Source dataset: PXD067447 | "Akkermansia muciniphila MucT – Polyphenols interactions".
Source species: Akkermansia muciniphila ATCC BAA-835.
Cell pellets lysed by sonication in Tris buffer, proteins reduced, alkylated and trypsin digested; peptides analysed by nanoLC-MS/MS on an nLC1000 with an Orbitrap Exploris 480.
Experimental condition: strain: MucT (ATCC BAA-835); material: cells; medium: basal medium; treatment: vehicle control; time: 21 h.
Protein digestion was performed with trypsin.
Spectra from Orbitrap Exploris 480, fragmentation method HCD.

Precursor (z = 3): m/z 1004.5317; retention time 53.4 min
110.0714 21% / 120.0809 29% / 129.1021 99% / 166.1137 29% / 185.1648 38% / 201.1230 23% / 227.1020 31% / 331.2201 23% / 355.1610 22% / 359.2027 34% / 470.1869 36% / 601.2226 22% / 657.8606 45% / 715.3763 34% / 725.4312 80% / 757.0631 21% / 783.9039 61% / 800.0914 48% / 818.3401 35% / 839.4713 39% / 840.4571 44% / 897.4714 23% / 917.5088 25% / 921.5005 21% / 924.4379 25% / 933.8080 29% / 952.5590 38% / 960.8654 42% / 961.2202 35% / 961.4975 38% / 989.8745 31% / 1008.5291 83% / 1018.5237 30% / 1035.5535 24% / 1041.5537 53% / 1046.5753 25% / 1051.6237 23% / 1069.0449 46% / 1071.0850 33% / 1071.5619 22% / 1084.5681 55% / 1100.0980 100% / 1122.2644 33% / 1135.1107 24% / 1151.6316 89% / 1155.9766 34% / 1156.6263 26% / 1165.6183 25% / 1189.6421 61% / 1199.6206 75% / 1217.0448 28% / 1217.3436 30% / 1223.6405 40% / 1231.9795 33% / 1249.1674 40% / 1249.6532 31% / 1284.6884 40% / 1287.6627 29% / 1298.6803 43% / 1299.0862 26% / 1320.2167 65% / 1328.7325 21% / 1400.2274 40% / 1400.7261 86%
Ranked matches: {"IVPEQDMPFLADGTPVDIVLNPLGVPSR with a sodium ion in place of a proton (+21.982 Da) (unlocalised)": "uncertain, 40%"}
Measured neutral mass: 3010.573 Da
Assigned peaks:
1100.0980  y21++
1400.7261  y26++ M+1
725.4312  y7
1400.2274  y26++
839.4713  y8
185.1648  a2
952.5590  y9
359.2027  y3
120.0809  imm. F
933.8080  y26+++
1156.6263  y22-H2O++
1165.6183  y22++
1051.6237  y10
921.5005  y18++